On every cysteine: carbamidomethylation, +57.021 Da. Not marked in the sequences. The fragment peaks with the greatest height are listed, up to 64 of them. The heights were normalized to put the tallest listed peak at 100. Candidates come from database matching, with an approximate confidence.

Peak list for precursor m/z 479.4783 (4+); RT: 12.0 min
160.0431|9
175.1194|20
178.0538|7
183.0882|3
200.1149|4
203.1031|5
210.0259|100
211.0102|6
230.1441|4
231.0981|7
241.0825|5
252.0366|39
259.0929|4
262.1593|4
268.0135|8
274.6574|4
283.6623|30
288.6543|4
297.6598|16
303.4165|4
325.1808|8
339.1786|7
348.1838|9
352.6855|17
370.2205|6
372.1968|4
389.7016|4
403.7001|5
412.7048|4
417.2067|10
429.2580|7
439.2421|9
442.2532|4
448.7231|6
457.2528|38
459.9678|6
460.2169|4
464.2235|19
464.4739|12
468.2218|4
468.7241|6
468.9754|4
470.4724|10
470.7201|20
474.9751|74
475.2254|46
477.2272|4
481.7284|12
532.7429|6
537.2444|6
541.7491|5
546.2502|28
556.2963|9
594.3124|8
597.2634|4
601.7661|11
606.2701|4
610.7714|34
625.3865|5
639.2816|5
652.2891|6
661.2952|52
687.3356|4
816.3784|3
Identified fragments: 175.1194 = y_1; 230.1441 = y_3(2+); 352.6855 = y_5(2+); 417.2067 = y_6(2+); 481.7284 = y_7(2+); 546.2502 = y_8(2+); 610.7714 = y_9(2+); 661.2952 = y_10(2+); 200.1149 = b_1; 370.2205 = b_3; 457.2528 = b_4; 594.3124 = b_5; 297.6598 = b_5(2+); 348.1838 = b_6(2+); 412.7048 = b_7(2+); 477.2272 = b_8(2+); 541.7491 = b_9(2+); 606.2701 = b_10(2+); 442.2532 = y_3-17; 556.2963 = y_4-17; 687.3356 = y_5-17; 816.3784 = y_6-17; 537.2444 = y_8-18(2+); 601.7661 = y_9-18(2+); 652.2891 = y_10-18(2+); 439.2421 = b_4-18; 288.6543 = b_5-18(2+); 339.1786 = b_6-18(2+); 403.7001 = b_7-18(2+); 468.2218 = b_8-18(2+); 532.7429 = b_9-18(2+); 597.2634 = b_10-18(2+); 429.2580 = a_4; 474.9751 = parent-18(4+); 475.2254 = parent-17(4+); 203.1031 = internal TE-28; 231.0981 = internal TE; 241.0825 = internal EE-18; 259.0929 = internal EE
Rank 1: [+43.0058]-RVASHTEEEEMNQRR
P(correct): 85%
Modified residues: carbamylation on the N-terminus
Chemical formula: C74H123N29O29S
Theoretical neutral mass: 1913.8762 Da
Matched intensity: 61%
Cleavages seen: 11 of 14
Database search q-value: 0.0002
Protein: Uncharacterized protein (NITINOP_3025, A0A0S4KXE3)
Position in protein: 4-18

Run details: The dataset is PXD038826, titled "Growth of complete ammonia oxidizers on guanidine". Species of origin: Candidatus Nitrospira inopinata. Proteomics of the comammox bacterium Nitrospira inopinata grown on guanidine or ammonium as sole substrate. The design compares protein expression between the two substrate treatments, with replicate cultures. Digest: trypsin. MS/MS on Q Exactive HF, fragmentation by HCD.